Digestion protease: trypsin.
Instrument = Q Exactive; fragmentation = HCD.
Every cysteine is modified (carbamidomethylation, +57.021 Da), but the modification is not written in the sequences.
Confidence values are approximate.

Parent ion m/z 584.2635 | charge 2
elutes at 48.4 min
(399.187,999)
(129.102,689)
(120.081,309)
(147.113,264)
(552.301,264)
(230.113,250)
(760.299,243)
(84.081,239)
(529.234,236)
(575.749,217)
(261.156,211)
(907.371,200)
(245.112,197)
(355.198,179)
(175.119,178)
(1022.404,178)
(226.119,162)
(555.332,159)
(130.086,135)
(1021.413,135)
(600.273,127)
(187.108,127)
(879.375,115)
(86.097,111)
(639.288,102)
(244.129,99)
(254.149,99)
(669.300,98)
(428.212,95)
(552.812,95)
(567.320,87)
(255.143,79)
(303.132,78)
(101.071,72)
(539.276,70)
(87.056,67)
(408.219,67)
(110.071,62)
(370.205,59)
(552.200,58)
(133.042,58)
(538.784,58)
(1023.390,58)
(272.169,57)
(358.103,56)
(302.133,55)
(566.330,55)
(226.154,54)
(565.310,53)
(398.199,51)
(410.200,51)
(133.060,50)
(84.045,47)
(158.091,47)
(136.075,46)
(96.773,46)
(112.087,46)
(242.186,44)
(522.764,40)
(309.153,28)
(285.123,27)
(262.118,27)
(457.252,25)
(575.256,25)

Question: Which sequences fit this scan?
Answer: REAGDACFNK
Match confidence: 0.99
Competing matches: none found

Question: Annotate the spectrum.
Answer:
* 147.113 = y_1+
* 261.156 = y_2+
* 408.219 = y_3+
* 639.288 = y_5+
* 529.234 = b_5+
* 600.273 = b_6+
* 760.299 = b_7+
* 907.371 = b_8+
* 1021.413 = b_9+
* 129.102 = y_1-H2O+
* 130.086 = y_1-NH3+
* 244.129 = y_2-NH3+
* 879.375 = a_8+
* 575.256 = p-H2O++
* 575.749 = p-NH3++
* 84.045 = imm(E-H2O)
* 84.081 = imm(K-NH3)
* 87.056 = imm(N)
* 112.087 = imm(R-NH3)
* 120.081 = imm(F)
* 133.042 = imm(C(cam))

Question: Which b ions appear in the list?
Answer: b5, b6, b7, b8 and b9.

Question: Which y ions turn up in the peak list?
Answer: y1, y2, y3 and y5.